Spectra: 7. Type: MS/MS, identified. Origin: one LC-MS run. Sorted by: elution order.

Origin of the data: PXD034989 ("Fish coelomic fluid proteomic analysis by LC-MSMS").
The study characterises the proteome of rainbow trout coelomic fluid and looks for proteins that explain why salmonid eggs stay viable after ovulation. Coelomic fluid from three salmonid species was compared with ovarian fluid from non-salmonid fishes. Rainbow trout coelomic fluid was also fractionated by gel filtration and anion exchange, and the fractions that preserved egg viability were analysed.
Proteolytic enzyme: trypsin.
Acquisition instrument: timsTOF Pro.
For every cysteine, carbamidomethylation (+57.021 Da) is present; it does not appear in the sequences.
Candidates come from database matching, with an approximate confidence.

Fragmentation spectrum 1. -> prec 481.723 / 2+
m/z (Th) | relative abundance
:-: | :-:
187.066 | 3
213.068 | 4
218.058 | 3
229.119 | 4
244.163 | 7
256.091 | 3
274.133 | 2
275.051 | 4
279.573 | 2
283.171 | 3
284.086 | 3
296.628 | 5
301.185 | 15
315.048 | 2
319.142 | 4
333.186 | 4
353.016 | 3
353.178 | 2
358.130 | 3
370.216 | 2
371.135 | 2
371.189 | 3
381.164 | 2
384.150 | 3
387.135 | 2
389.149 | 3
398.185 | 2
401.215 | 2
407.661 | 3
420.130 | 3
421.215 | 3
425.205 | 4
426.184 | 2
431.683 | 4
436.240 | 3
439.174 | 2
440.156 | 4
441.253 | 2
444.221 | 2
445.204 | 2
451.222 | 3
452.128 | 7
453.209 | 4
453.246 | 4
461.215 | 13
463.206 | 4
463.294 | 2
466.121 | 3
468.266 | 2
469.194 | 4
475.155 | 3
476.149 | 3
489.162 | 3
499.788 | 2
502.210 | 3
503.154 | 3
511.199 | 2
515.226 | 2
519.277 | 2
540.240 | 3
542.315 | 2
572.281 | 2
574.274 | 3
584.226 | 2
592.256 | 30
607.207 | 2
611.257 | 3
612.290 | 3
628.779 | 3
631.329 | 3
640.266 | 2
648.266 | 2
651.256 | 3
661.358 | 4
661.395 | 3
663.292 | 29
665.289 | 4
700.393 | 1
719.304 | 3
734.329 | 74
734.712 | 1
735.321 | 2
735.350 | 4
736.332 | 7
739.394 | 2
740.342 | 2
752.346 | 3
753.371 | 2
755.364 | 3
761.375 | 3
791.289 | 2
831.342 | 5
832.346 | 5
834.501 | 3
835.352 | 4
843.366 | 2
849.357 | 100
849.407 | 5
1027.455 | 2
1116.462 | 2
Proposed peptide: IDAAMCGPK
Estimated confidence: very strong
Monoisotopic mass: 961.4361 Da
Interpreted peaks: int CG 218.058, b2 229.119, y2 244.163, y5^2 296.628, y3 301.185, b4-H2O 353.178, b4 371.189, int DAAM 389.149, y4 461.215, y5 592.256, y6 663.292, y7 734.329, y8-H2O 831.342, y8-H2O 13C 832.346, y8 849.357

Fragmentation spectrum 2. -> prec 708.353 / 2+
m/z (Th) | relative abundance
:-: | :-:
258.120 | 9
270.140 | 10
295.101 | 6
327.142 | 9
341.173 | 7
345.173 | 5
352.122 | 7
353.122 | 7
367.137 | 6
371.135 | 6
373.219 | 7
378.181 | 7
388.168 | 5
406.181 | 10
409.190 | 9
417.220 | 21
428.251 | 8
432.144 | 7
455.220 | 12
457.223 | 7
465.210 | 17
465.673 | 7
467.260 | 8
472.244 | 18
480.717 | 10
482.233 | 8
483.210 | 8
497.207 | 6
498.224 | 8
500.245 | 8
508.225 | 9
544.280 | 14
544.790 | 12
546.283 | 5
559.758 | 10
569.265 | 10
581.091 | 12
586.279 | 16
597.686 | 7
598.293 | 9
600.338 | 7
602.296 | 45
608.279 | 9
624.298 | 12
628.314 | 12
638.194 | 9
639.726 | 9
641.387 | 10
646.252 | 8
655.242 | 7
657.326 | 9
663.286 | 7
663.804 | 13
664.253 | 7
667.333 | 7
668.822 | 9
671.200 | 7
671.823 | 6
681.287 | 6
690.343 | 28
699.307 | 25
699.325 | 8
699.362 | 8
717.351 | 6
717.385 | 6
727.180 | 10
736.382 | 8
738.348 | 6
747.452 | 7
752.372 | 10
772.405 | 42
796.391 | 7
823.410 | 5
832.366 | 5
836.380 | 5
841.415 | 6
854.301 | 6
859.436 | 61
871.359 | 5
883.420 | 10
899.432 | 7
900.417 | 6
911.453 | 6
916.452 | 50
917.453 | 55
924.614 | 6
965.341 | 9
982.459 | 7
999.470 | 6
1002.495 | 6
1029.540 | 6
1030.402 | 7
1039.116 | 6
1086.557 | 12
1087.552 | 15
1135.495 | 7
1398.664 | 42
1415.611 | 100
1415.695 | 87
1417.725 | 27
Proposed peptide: GSGQGLGSGLGQGQGR
Estimated confidence: strong
Monoisotopic mass: 1414.6913 Da
Interpreted peaks: y4 417.220, b6-H2O 482.233, b6 500.245, y6 602.296, y8 772.405, b10-H2O 796.391, y9-H2O 841.415, y9 859.436, y10-NH3 899.432, y10 916.452, y10 13C 917.453, b12-NH3 982.459, b12 999.470, y11 1029.540, y12 1086.557, y12 13C 1087.552, precursor 1415.695

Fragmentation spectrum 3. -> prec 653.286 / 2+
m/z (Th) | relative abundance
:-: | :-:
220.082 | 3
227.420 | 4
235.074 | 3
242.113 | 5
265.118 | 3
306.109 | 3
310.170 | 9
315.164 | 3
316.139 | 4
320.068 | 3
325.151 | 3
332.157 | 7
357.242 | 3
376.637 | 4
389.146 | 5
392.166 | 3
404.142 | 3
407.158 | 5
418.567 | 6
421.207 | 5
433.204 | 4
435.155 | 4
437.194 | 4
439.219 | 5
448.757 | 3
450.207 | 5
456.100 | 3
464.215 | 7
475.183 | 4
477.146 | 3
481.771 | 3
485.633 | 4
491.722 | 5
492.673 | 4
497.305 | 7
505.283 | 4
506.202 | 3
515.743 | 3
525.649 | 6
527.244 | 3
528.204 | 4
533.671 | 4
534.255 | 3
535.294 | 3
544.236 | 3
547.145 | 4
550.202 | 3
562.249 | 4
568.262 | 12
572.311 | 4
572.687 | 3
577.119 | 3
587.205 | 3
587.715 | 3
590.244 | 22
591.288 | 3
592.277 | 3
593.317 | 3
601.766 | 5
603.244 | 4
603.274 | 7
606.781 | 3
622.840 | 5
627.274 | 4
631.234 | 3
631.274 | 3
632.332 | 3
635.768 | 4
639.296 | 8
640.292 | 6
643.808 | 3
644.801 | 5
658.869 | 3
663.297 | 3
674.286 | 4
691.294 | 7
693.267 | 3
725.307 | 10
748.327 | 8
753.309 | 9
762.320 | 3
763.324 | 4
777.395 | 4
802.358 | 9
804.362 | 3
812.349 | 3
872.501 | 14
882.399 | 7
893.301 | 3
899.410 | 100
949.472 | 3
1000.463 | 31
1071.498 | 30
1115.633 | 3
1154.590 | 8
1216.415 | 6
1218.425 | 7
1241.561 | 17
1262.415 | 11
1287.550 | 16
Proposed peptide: SM(+15.99)ATPYAEEYK
Estimated confidence: very strong
Monoisotopic mass: 1304.5595 Da
Interpreted peaks: b2 235.074, b3-CH4SO 242.113, b3 306.109, int PYA 332.157, b4-H2O 389.146, b4 407.158, y3-H2O 421.207, int ATPY 433.204, y3 439.219, y7^2 450.207, y8-H2O^2 491.722, y9-H2O^2 527.244, y4 568.262, int PYAEE 590.244, b6-CH4SO 603.274, y5 639.296, int PYAEEY 753.309, y6 802.358, y7-NH3 882.399, y7 899.410, y8 1000.463, y9 1071.498

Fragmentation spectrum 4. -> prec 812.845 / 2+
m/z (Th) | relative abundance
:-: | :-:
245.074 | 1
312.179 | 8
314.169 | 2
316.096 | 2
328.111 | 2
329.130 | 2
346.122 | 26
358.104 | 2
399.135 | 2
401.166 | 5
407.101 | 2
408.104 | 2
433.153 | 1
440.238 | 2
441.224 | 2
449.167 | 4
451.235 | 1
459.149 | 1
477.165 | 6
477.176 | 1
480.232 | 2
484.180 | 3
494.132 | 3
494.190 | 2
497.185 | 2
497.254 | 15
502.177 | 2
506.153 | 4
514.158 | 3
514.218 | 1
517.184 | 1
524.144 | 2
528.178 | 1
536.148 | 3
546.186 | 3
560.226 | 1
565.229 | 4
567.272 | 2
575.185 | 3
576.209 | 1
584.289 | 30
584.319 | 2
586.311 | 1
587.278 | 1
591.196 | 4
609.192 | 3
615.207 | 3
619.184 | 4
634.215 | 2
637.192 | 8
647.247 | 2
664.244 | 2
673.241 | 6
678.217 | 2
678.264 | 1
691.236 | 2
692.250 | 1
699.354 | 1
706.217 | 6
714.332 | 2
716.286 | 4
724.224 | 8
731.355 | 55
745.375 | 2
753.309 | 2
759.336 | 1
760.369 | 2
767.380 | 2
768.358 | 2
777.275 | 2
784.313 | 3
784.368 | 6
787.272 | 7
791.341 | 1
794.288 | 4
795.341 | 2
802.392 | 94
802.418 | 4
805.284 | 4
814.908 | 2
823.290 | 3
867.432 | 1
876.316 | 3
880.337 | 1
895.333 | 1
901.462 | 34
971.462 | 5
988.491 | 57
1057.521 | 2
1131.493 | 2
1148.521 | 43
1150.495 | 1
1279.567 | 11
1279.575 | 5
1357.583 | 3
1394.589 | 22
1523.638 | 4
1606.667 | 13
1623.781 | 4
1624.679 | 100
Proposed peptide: TEDMCSVAFSGQHR
Estimated confidence: very strong
Monoisotopic mass: 1623.6770 Da
Interpreted peaks: int ED 245.074, y2 312.179, b3-H2O 328.111, b3 346.122, int DMC 407.101, y3 440.238, a4 449.167, y8^2 451.235, b4-H2O 459.149, b4 477.165, y4-NH3 480.232, int DMCS 494.132, y4 497.254, int EDMC 536.148, y5-NH3 567.272, y5 584.289, b5-H2O 619.184, b5 637.192, b6-H2O 706.217, y6-NH3 714.332, b6 724.224, y6 731.355, y13-H2O^2 753.309, y7 802.392, b7-H2O 805.284, b7 823.290, b8-H2O 876.316, y8 901.462, y9-NH3 971.462, y9 988.491, y10-NH3 1131.493, y10 1148.521, y11 1279.567, y12 1394.589, y13 1523.638, precursor 1624.679

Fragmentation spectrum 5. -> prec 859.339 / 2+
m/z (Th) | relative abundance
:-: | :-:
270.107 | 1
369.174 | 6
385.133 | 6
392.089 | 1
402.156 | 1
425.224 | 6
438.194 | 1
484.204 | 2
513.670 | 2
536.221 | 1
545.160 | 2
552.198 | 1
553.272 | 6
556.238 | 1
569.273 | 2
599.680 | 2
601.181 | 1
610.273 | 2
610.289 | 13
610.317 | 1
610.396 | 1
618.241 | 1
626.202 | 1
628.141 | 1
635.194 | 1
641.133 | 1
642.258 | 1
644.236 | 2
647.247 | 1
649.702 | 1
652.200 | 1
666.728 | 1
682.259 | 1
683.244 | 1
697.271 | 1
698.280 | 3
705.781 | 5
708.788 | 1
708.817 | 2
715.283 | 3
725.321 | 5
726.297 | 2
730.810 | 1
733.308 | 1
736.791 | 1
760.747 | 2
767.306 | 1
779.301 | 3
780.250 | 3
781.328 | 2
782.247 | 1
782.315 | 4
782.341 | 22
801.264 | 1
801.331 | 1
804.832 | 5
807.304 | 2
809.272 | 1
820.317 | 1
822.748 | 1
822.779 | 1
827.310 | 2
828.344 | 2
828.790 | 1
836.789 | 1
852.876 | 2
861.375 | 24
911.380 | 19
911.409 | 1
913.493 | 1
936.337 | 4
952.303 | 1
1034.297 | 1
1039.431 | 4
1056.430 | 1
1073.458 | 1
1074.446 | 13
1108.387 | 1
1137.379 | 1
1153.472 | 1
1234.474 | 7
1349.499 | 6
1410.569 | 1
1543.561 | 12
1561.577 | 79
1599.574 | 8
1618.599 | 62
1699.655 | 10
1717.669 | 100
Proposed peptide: VGPDDCYEGDGQSYR
Estimated confidence: very strong
Monoisotopic mass: 1716.6686 Da
Interpreted peaks: int GPD 270.107, b4 369.174, int GPDD 385.133, b5 484.204, y4 553.272, y5 610.289, b6 644.236, y6 725.321, a7 779.301, int PDDCYE 780.250, y7 782.341, b7 807.304, y8 911.380, b8 936.337, y9-H2O 1056.430, y9 1074.446, b10 1108.387, y10 1234.474, y11 1349.499, b14 1543.561, y13 1561.577, y14 1618.599, precursor 1717.669

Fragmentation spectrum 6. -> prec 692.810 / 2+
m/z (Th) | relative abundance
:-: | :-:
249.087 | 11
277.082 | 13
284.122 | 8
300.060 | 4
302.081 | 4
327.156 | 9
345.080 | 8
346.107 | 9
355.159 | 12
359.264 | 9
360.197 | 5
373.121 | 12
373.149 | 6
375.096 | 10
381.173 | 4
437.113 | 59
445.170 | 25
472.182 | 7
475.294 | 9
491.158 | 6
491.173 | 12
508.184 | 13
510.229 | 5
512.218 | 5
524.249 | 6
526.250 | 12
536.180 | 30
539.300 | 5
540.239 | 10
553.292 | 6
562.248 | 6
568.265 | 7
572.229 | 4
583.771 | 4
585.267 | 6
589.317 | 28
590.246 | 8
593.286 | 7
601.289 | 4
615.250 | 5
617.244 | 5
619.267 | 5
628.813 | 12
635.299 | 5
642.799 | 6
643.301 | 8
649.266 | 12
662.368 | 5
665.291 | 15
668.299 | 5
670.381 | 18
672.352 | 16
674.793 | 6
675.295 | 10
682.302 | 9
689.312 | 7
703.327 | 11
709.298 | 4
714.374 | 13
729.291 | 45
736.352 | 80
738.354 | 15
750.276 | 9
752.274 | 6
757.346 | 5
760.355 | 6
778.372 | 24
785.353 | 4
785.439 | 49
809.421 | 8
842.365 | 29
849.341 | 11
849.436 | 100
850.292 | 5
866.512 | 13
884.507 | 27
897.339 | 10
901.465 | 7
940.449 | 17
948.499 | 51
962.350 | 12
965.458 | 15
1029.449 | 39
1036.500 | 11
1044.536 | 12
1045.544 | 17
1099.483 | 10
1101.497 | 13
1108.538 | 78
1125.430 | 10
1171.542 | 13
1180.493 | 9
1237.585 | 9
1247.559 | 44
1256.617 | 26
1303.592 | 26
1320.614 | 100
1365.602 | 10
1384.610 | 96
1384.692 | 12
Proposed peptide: M(+15.99)ECVLM(+15.99)DDVIK
Estimated confidence: very strong
Monoisotopic mass: 1383.6084 Da
Interpreted peaks: a2 249.087, b2 277.082, y3 359.264, b3 437.113, b4-CH4SO 472.182, a4 508.184, b4 536.180, b5-CH4SO 585.267, y5 589.317, b5 649.266, y6-CH4SO 672.352, y6 736.352, y7-CH4SO 785.439, y7 849.436, y8-CH4SO 884.507, y8 948.499, b8-CH4SO 962.350, y9-CH4SO 1044.536, y9 1108.538, b9 1125.430, y10 1237.585, precursor 1384.610
Further peaks fit a co-eluting peptide: DPAAWLNM(+15.99)M(+15.99)SSK, charge 2, m/z 691.81; its peaks: b3 284.122, b4 355.159, y5 615.250, y6 729.291, y9 1099.483

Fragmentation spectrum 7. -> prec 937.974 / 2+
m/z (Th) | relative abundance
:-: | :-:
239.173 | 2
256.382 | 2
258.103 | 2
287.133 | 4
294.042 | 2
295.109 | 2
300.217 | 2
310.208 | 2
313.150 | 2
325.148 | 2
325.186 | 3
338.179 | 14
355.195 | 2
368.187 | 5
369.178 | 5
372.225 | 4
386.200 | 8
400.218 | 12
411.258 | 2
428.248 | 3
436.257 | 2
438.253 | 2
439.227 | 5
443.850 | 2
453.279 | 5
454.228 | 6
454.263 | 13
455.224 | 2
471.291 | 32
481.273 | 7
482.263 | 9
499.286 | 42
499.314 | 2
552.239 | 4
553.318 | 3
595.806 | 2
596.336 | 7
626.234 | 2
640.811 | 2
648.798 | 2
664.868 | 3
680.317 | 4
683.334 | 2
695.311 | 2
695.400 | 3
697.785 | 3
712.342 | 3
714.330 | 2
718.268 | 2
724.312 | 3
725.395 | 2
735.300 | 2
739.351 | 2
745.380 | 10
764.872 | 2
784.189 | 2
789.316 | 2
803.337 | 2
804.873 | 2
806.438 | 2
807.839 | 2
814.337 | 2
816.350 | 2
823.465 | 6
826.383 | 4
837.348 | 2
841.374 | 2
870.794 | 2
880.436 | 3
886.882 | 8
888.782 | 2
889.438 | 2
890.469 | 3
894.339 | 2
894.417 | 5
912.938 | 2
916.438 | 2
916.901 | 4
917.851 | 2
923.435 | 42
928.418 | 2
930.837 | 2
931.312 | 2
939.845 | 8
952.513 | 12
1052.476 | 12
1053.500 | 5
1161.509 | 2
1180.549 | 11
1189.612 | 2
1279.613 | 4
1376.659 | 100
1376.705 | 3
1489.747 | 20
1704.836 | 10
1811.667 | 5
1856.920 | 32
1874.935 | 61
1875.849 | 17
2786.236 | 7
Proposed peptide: VATNLPVQEPNCLTYR
Estimated confidence: very strong
Monoisotopic mass: 1873.9356 Da
Interpreted peaks: int ATN 287.133, int NLP 325.186, y2 338.179, b4-H2O 368.187, b4-NH3 369.178, b4 386.200, int ATNL 400.218, y3 439.227, int PVQE 454.228, a5 471.291, b5-H2O 481.273, b5-NH3 482.263, b5 499.286, b6 596.336, y11-NH3^2 680.317, y5-NH3 695.311, b7 695.400, y5 712.342, y12^2 745.380, b8-NH3 806.438, b8 823.465, y6 826.383, y7 923.435, b9 952.513, y8 1052.476, y9 1180.549, y10 1279.613, y11 1376.659, y12 1489.747, y14 1704.836, precursor 1874.935